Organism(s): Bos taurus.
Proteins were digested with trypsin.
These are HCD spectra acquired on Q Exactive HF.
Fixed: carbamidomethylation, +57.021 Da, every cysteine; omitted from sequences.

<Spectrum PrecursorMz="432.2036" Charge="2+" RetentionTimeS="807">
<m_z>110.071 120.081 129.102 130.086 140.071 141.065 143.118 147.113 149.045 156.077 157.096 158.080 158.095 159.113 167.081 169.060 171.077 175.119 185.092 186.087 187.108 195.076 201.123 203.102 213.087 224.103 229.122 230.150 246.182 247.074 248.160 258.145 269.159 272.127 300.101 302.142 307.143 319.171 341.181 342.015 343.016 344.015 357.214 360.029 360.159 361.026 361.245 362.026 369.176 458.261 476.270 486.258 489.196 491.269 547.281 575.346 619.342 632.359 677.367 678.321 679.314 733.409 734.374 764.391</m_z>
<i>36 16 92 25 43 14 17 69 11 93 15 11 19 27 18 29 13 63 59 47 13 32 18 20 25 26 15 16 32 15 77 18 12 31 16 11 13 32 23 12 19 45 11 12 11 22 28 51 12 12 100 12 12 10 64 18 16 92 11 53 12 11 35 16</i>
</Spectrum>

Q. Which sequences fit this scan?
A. ANMDLSGR (0.95)

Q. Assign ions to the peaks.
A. [(158.095, "a2"), (169.060, "b2-NH3"), (175.119, "y1"), (186.087, "b2"), (300.101, "b3-NH3"), (302.142, "y3-NH3"), (319.171, "y3"), (547.281, "y5"), (678.321, "y6")]

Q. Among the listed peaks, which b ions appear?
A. b2.

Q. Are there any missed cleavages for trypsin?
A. Zero.

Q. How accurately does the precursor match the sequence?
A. Theoretical m/z = 432.2056, thus error = -4.7 ppm.